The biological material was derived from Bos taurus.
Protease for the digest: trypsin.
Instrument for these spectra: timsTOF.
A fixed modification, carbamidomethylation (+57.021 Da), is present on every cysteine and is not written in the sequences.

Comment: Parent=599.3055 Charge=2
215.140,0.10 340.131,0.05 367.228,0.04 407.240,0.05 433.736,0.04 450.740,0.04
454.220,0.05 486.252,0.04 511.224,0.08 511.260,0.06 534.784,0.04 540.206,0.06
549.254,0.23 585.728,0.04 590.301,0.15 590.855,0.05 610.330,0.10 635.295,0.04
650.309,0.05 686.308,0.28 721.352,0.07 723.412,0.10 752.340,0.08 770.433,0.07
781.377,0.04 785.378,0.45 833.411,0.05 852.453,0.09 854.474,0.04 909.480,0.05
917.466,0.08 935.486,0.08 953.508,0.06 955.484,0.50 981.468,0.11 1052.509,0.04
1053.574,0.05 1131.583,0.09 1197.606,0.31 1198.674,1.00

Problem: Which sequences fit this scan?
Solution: EIGIVHSDAEK (confidence 0.99)

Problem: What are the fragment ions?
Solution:
549.254	y5
686.308	y6
785.378	y7
955.484	y9
534.784	y10 2+
833.411	b8-H2O
215.140	a2
590.301	p-H2O 2+
1197.606	p
407.240	internal-GIVH